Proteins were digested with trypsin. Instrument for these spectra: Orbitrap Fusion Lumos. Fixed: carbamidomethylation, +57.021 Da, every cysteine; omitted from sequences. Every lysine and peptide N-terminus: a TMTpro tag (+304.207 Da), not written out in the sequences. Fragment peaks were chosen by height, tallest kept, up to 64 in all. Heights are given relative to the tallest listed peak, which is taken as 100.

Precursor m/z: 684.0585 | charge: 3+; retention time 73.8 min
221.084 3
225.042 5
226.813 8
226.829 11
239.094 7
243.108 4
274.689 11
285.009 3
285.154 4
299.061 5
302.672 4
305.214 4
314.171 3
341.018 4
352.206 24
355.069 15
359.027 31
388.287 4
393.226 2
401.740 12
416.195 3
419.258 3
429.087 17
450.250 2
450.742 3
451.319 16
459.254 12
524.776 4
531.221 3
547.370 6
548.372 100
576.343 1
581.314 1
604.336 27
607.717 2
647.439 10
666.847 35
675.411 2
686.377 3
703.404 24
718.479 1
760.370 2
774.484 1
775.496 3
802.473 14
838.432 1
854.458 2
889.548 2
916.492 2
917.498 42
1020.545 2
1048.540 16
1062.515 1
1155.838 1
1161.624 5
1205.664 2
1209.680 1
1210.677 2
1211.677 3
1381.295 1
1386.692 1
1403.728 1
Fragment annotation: internal-NGA = 243.108; y2++ = 274.689; internal-GQV = 285.154; intact tag = 305.214; internal-VVD = 314.171; internal-MLNG = 416.195; b1+ = 419.258; y1+ = 451.319; b2-NH3+ = 459.254; y2+ = 548.372; a3+ = 576.343; b3+ = 604.336; y3+ = 647.439; a4+ = 675.411; b4-NH3+ = 686.377; b4+ = 703.404; y4+ = 718.479; y5+ = 775.496; b5+ = 802.473; y6+ = 889.548; b6+ = 917.498; a7+ = 1020.545; b7+ = 1048.540; b8+ = 1161.624; b11-NH3+ = 1386.692; b11+ = 1403.728
Top candidate: NGQVVDMLNGAVPK (confidence 0.99)
Mods: only the fixed ones; Formula: C77[13C]14H154N20[15N]4O26S; Precursor mass error: -0.1 ppm; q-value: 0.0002